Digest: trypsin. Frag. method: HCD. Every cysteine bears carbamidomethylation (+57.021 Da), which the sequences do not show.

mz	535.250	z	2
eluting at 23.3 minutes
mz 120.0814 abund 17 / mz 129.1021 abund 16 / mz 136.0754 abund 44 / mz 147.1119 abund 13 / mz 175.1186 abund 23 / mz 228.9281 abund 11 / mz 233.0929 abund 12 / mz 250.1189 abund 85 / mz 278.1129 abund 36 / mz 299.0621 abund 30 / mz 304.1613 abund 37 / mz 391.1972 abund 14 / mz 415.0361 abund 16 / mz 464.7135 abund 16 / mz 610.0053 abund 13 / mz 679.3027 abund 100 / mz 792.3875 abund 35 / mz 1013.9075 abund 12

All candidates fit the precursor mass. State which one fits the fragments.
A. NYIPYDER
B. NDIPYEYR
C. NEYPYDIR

Option A. b and y ions with a match: 6 for A, 1 for B and 1 for C.

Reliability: 0.99
Interpreted peaks: 175.1186 is y1, 304.1613 is y2, 679.3027 is y5, 792.3875 is y6, 278.1129 is b2, 391.1972 is b3, 250.1189 is a2, 136.0754 is immonium Y